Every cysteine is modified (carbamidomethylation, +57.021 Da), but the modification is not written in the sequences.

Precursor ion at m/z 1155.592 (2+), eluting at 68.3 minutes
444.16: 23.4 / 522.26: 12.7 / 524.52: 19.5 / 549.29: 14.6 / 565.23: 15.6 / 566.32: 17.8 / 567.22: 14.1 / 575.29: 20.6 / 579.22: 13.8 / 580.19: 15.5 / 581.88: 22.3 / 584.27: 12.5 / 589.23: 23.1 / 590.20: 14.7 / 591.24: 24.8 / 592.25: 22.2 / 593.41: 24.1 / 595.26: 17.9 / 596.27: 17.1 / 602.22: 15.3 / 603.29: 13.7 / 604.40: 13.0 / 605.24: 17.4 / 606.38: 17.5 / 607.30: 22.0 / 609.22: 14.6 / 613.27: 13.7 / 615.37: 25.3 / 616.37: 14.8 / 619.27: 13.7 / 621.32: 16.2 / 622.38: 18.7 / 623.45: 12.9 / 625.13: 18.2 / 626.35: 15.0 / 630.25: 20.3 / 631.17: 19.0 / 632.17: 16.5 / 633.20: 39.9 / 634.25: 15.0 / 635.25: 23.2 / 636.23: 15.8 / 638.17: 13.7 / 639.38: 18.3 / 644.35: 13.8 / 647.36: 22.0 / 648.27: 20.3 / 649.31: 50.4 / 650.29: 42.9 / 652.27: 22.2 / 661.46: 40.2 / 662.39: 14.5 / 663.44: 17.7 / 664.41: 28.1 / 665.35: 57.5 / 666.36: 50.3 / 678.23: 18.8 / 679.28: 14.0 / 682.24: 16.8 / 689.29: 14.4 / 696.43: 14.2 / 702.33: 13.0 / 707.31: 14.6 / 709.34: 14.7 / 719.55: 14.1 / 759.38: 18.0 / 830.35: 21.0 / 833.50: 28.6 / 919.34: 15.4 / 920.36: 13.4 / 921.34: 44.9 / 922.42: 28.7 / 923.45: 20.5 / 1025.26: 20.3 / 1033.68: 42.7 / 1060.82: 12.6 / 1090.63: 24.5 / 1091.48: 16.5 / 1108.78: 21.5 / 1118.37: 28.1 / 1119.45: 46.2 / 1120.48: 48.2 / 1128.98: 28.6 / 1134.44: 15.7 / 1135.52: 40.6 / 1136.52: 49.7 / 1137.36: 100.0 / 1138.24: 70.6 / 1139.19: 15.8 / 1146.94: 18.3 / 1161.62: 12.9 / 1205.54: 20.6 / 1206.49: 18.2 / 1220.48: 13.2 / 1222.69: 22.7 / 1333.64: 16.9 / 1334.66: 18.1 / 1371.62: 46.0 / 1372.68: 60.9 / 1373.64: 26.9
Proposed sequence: [Acetyl]-SDQAWSFLKDFLAGGVAAAVSK (probable, 90%)
Chemical formula: C106H160N26O32; Calculated mass: 2309.1692 Da; Share of listed intensity explained: 12%; Residues the ladder does not order: S1-D2, Q3-A4, S6-L8, F11-L12, G15-K22
Annotation: 444.16 (b4), 602.22 (a5), 613.27 (b5-NH3), 630.25 (b5), 689.29 (a6), 702.33 (y8), 759.38 (y9), 830.35 (y10), 1033.68 (y20++), 1090.63 (y12), 1091.48 (y12 13C), 1205.54 (y13), 1206.49 (y13 13C), 1220.48 (b10), 1333.64 (y14)

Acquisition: Sample organism: Equus caballus. The digesting enzyme was trypsin. The data come from Orbitrap Fusion. Fragments were measured at unit resolution, so match them within 0.5 m/z.